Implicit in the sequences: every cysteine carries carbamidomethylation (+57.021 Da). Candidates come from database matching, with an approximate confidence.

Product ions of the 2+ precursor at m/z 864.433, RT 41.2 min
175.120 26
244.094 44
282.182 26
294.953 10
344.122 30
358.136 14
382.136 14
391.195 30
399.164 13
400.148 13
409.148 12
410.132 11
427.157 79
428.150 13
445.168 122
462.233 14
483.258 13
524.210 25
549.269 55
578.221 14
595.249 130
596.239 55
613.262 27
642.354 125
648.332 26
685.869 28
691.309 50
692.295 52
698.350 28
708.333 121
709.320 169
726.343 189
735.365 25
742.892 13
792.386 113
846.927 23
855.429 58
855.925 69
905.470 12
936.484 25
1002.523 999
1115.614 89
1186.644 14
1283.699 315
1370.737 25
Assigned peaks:
ion	m/z
y1	175.120
b2	244.094
PAL internal	282.182
b3	358.136
y3	391.195
b4-H2O	427.157
b4	445.168
y4	462.233
b5-H2O	524.210
y5	549.269
b6-H2O	595.249
b6-NH3	596.239
b6	613.262
y13^2	642.354
y6	648.332
y14^2	685.869
a7	698.350
b7-H2O	708.333
b7-NH3	709.320
b7	726.343
y7	735.365
y15^2	742.892
y8	792.386
prec-H2O^2	855.429
prec-NH3^2	855.925
y9	905.470
b9	936.484
y10	1002.523
y11	1115.614
y12	1186.644
y13	1283.699
y14	1370.737
Call: ENNSPALPIGSVSATDR, probability 99%
Mods: none
Chemical formula: C71H118N22O28
Matched intensity: 92%
From protein: Protocadherin beta-7 (PCDHB7, Q9Y5E2)
Organism: Homo sapiens
Observed mass: 1726.851 Da
Order taken from the database: E1-N2, T15-D16

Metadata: Taxonomy: Homo sapiens. Proteins were proteolysed with trypsin. Fragmentation: HCD.